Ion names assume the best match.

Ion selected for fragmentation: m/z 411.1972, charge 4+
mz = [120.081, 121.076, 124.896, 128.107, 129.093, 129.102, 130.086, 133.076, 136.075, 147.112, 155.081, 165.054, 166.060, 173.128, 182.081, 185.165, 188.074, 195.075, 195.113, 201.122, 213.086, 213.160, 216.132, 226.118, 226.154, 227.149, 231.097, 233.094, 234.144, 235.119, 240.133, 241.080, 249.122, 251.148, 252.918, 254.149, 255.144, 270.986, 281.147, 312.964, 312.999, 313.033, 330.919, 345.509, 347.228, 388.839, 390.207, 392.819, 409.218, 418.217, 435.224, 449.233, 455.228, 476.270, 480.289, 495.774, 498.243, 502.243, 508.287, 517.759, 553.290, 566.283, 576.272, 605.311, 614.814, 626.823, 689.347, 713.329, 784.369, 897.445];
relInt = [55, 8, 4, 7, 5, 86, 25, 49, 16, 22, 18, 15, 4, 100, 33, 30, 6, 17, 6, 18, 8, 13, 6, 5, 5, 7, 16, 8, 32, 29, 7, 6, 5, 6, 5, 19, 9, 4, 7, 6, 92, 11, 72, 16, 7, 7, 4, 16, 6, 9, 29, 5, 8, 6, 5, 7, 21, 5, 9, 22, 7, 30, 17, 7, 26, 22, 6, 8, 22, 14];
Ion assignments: 147.112 -> y1 +K; 234.144 -> y2 +S; 347.228 -> y3 +L; 476.270 -> y4 +E; 605.311 -> y5 +E; 495.774 -> y8^2+ +KEK; 553.290 -> y9^2+ +D; 626.823 -> y10^2+ +F; 418.217 -> y10^3+; 129.102 -> y1-H2O; 130.086 -> y1-NH3; 216.132 -> y2-H2O; 233.094 -> a2; 120.081 -> immonium F
Suggested sequence: MEEFDKEKEELSK
Estimated confidence: 99%
Runners-up: n/a
PTMs: none | Formula: C70H112N16O27S | Mass error: -0.4 ppm | Explained intensity: 24% | Observed mass: 1640.760 Da | Order not shown by the fragments: M1-E3, K6-K8
Likely co-fragmented peptide: TVLVPPHLAHGESGAR, 4+, precursor 410.98. Ions: 201.122 -> b2; 390.207 -> y4; 576.272 -> y6; 713.329 -> y7; 784.369 -> y8; 897.445 -> y9

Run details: The analysed material came from Xenopus laevis. Cleavage enzyme: trypsin. The peptides were measured on Q Exactive Plus.